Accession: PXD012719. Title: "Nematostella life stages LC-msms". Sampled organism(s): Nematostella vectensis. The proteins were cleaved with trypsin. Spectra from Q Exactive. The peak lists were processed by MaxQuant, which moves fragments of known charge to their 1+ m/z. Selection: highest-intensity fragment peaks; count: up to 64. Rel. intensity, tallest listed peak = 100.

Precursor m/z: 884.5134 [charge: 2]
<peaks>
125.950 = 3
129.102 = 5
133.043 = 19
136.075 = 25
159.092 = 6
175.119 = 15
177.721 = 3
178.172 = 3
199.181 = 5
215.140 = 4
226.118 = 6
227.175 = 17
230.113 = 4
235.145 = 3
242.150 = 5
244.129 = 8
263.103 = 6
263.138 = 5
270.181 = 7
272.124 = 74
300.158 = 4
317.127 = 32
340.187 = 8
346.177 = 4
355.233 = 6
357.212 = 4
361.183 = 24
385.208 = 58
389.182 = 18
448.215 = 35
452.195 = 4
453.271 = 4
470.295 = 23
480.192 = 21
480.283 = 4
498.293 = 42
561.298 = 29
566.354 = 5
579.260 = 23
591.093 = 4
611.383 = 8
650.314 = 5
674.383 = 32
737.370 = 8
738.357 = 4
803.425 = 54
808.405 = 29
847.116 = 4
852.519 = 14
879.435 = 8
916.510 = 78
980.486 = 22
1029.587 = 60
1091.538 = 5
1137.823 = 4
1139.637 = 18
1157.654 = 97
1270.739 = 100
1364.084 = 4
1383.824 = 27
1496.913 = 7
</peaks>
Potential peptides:
#1 DGVLLLQLLEIISGER, secure, 99%
Modified residues: none; Monoisotopic mass: 1767.0142 Da; Error: -1.1 ppm; Source protein: Alpha actinin (NEMVEDRAFT_v1g206855, A7S4X0); Precursor neutral mass: 1767.012 Da; Order taken from the database: D1-V3, G14-E15
Assigned peaks: 175.119 y1 | 361.183 y3 | 448.215 y4 | 561.298 y5 | 674.383 y6 | 803.425 y7 | 916.510 y8 | 1029.587 y9 | 1157.654 y10 | 1270.739 y11 | 1383.824 y12 | 1496.913 y13 | 272.124 b3 | 385.208 b4 | 498.293 b5 | 852.519 b8 | 1139.637 y10-H2O | 480.283 b5-H2O | 244.129 a3 | 357.212 a4 | 470.295 a5 | 199.181 int. LL-CO | 227.175 int. LL | 242.150 int. LQ | 270.181 int. GVL | 355.233 int. LLQ